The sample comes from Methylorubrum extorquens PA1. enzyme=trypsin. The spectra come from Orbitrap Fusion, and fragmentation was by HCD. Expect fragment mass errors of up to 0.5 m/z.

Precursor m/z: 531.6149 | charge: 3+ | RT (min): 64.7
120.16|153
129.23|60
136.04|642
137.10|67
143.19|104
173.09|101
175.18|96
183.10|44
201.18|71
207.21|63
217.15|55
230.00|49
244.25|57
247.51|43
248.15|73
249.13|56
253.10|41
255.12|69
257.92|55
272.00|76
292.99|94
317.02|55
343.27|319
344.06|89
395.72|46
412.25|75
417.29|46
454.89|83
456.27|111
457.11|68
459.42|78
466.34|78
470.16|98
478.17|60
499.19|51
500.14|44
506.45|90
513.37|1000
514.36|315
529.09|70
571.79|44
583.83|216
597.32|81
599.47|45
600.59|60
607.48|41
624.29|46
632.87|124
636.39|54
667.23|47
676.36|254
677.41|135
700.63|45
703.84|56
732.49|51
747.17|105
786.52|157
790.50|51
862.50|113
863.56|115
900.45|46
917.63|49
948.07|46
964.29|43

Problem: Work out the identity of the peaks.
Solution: {"175.18": "y1 +R", "343.27": "y3 +AP", "456.27": "y4 +L", "513.37": "y5 +G", "676.36": "y6 +Y", "862.50": "y8 +DA", "201.18": "b2 +LS", "917.63": "b9", "459.42": "b9²⁺", "412.25": "b4-H2O", "900.45": "b9-NH3", "173.09": "a2", "136.04": "Y immonium", "514.36": "y5 isotope", "677.41": "y6 isotope"}

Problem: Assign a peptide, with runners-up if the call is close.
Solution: {"LSTQSLTDAYGLAPR": "99%"}

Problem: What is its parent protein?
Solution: dTDP-4-dehydrorhamnose reductase (Mchl_2671, B7KNS2), residues 262 to 276.

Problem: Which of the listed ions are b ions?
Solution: b2 and b9.

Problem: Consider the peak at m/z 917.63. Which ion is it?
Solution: What appears at m/z 917.63 is b9, namely the first 9 residues (LSTQSLTDA), charge 1+.